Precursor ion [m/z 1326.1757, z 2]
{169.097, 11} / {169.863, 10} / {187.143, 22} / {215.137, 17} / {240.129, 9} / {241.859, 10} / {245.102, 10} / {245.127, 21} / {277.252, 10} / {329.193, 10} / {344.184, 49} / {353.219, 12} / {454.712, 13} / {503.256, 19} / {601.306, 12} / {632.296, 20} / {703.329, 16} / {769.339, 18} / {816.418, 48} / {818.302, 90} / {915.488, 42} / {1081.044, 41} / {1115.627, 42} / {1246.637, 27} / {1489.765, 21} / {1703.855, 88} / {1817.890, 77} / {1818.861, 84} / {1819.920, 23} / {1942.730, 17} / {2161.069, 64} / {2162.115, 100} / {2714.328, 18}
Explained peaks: 329.19 -> y3 | 503.26 -> y5 | 632.30 -> y6 | 703.33 -> y7 | 816.42 -> y8 | 915.49 -> y9 | 1246.64 -> y12 | 1703.86 -> y17 | 1817.89 -> y18 | 2161.07 -> y21 | 1081.04 -> y21^2+ | 215.14 -> b2 | 344.18 -> b3 | 1818.86 -> b17-NH3 | 187.14 -> a2 | 245.13 -> internal FP
Suggested sequence: TLEFPFVNGSAEIMSLVLAESSPGR
Reliability: 99%
Other contenders: none close
Molecular formula: C118H187N29O38S | Monoisotopic mass: 2650.3313 Da | Share of listed intensity explained: 60% | Bond coverage: 12 of 24 | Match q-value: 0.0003 | Protein match: Structural maintenance of chromosomes flexible hinge domain-containing protein 1 (SMCHD1, A6NHR9) | Position in protein: 1560-1584 | Precursor neutral mass: 2650.337 Da

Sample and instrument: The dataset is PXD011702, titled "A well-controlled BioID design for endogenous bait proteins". This one is from Homo sapiens. Sample conditions: strain: HCT116; material: cells; treatment: doxorubicin and biotin; dose: doxorubicin 1 µM; biotin 50 µM; time: 24 h; medium: McCoy's 5A with dialyzed FBS; extract: streptavidin enrichment of biotinylated proteins. Proteins were proteolysed with trypsin. Spectrometer: Q Exactive. Fragment m/z values are singly charged equivalents where a charge could be assigned, and as recorded otherwise.